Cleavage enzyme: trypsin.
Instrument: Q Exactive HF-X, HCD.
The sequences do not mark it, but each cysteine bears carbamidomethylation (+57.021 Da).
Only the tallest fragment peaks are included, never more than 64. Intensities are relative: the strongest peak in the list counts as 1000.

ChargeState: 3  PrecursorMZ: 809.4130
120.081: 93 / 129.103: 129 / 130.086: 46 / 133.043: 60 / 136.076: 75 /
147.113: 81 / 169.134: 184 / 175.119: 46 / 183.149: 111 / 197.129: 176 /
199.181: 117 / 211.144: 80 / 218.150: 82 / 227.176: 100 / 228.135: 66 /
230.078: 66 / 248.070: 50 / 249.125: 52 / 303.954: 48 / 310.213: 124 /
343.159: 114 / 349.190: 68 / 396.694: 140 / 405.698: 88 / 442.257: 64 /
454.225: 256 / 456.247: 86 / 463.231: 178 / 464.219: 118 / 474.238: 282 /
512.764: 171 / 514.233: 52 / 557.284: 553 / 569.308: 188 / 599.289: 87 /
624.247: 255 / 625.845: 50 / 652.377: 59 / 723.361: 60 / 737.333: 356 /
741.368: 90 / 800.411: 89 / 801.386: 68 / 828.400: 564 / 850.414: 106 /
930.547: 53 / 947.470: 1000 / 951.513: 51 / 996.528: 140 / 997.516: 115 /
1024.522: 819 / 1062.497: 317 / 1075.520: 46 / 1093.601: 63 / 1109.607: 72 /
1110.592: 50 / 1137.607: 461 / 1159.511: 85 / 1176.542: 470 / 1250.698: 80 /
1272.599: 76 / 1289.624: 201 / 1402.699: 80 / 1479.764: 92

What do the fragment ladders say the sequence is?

From precursor m/z 809.4130 and charge 3+, the neutral mass comes to 2425.217 Da.

Take water plus a proton (19.018) as the start and read the y series from the C-terminus:
y1 147.113: +128.095 = K
y2 218.150: +71.037 = A
y3 349.190: +131.040 = M
y4 464.219: +115.029 = D
y5 624.247: +160.028 = C(+57.02)
y6 737.333: +113.086 = L/I
y7 850.414: +113.081 = L/I
y8 947.470: +97.056 = P
y9 1062.497: +115.027 = D
y10 1176.542: +114.045 = N
y11 1289.624: +113.082 = L/I
y12 1402.699: +113.075 = L/I
Remainder from the last y ion to MH+: 1023.53 = an unresolved gap

b series from the N-terminal end, starting value H+ (1.007):
b ion 442.257: +441.250 = an unresolved gap
b ion 557.284: +115.027 = D
b ion 741.368: +184.084 = a gap that could be P + S
b ion 828.400: +87.032 = S
b ion 1024.522: +196.122 = a gap that could be P + V
b ion 1137.607: +113.085 = L/I
b ion 1250.698: +113.091 = L/I
b ion 1479.764: +229.066 = a gap that could be D + N

What the steps support is {441.250}D{184.084}S{196.122}LLNDPLLCDMAK; they leave the rest open. Mass does not tell L from I, so L stands for either.

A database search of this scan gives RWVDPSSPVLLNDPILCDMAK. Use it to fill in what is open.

The gap of 441.250 is RWV, calculated 441.249.
The gap of 184.084 is PS, calculated 184.085.
The gap of 196.122 is PV, calculated 196.121.
Total: 2425.213 Da calculated, 2425.217 Da from the precursor.

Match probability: 99%
Annotated peaks: y1 (147.113); y2 (218.150); y3 (349.190); y4 (464.219); y5 (624.247); y6 (737.333); y7 (850.414); y8 (947.470); y8^2 (474.238); y9 (1062.497); y10 (1176.542); y11 (1289.624); y12 (1402.699); b3 (442.257); b4 (557.284); b6 (741.368); b7 (828.400); b8^2 (463.231); b9 (1024.522); b9^2 (512.764); b10 (1137.607); b10^2 (569.308); b11 (1250.698); b11^2 (625.845); b13 (1479.764); y1-18 (129.103); y1-17 (130.086); y10-17 (1159.511); y11-17 (1272.599); b6-18 (723.361); b7-18^2 (405.698); b8-18^2 (454.225); a7 (800.411); a9 (996.528); a10 (1109.607); int(PV-28) (169.134); int(PI-28) (183.149); int(PV) (197.129); int(LL-28) (199.181); int(PI) (211.144); int(LL) (227.176); int(LN) (228.135); int(ND) (230.078); int(PVL) (310.213); int(LND) (343.159); int(LLND) (456.247); int(PILCD) (599.289); imm(C(cam)) (133.043)